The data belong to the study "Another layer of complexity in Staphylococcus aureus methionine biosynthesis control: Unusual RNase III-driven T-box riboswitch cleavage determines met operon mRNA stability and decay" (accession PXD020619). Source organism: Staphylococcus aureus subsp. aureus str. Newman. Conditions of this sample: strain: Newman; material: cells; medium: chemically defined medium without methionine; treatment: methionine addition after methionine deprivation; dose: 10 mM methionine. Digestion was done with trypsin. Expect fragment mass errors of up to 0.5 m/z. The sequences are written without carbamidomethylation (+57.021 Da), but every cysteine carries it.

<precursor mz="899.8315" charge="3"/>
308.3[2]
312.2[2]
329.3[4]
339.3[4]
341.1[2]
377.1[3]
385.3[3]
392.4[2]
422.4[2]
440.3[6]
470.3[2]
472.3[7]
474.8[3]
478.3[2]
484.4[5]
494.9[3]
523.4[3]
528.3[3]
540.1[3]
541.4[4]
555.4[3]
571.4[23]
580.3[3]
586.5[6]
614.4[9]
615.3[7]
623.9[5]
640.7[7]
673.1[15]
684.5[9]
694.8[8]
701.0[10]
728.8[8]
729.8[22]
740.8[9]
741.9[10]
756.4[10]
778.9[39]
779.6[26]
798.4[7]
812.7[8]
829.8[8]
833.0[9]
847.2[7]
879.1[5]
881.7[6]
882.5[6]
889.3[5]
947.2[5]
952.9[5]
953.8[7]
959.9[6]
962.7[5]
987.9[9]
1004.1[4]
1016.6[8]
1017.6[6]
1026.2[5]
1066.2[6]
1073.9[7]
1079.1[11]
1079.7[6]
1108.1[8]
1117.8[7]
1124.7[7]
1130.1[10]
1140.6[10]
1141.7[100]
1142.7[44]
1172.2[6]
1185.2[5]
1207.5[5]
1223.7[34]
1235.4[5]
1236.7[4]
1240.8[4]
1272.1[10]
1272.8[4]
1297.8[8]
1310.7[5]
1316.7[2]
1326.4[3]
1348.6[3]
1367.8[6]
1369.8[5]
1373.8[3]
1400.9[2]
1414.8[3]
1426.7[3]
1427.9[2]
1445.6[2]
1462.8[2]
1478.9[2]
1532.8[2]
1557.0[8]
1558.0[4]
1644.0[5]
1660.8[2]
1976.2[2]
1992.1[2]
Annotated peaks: 484.4 -> y4, 684.5 -> y6 +TV, 798.4 -> y7 +N, 1141.7 -> y10 +PVF, 571.4 -> y10(2+), 1240.8 -> y11 +V, 1297.8 -> y12 +G, 1426.7 -> y13 +E, 812.7 -> y15(2+) +VV, 1079.1 -> y21(2+), 440.3 -> b5, 541.4 -> b6 +T, 1073.9 -> b12, 1400.9 -> b15 +VVE, 701.0 -> b15(2+), 729.8 -> b16(2+) +G, 1557.0 -> b17 +V, 778.9 -> b17(2+), 1108.1 -> b23(2+), 1172.2 -> b24(2+) +E, 1236.7 -> b25(2+) +E, 1124.7 -> y10-17, 1223.7 -> y11-17, 1272.1 -> b26(2+) or b14, 1142.7 -> y10 M+1, 1427.9 -> y13 M+1, 1558.0 -> b17 M+1
Best hit: IVAGVTPGK[+8.0142]GGQVVEGVPVFNTVEEAK[+8.0142] 99%
PTMs: a heavy SILAC label on K9 and a heavy SILAC label on K27; Precursor mass error: +0.3 ppm; Share of listed intensity explained: 50%; Bond coverage: 12 of 26; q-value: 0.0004; Protein: Succinate--CoA ligase [ADP-forming] subunit alpha (sucD, P66866); Position in protein: 35-61; Precursor neutral mass: 2696.473 Da; Order taken from the database: I1-V5, P7-Q12, P18-F20, T22-V23, A26-K27